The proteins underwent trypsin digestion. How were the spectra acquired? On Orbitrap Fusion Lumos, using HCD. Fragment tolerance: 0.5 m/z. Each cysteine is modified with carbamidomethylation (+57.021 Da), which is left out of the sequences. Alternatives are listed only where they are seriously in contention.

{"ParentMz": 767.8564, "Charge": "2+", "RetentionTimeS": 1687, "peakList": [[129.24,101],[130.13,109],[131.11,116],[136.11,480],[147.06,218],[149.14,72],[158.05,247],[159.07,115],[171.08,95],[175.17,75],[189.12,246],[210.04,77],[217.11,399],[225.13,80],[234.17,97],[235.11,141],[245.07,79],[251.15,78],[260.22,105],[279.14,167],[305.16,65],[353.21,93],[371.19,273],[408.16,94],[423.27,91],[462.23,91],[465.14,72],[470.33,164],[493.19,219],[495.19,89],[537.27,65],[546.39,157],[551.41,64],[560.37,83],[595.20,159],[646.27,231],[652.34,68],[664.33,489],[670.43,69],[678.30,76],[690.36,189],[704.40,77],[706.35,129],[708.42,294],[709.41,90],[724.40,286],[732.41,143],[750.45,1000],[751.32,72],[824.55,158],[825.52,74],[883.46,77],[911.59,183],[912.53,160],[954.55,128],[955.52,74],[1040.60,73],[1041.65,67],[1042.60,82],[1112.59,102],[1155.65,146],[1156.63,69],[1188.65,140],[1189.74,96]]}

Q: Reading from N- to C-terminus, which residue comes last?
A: Residue: lysine (K).

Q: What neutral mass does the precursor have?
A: Subtract 1.00728 from the m/z and multiply the result by 2: 1533.698 Da.

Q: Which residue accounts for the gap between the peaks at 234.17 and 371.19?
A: A gap of 137.02 fits histidine (H), residue mass 137.06.

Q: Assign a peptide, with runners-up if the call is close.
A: SEYDESGPSIVHSK, probability 0.99

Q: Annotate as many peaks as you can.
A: y(1) +K at 147.06 | y(2) +S at 234.17 | y(3) +H at 371.19 | y(4) +V at 470.33 | y(6) +SI at 670.43 | y(8) +GP at 824.55 | y(9) +S at 911.59 | y(10) +E at 1040.60 | y(11) +D at 1155.65 | y(13)^2 +EY at 724.40 | b(2) +SE at 217.11 | b(4) +YD at 495.19 | y(1)-H2O at 129.24 | y(1)-NH3 at 130.13 | y(3)-H2O at 353.21 | y(6)-H2O at 652.34 | a(2) at 189.12 | y(7)-NH3 or b(7)-H2O at 750.45 | imm(Y) at 136.11 | y(8) 13C at 825.52 | y(11) 13C at 1156.63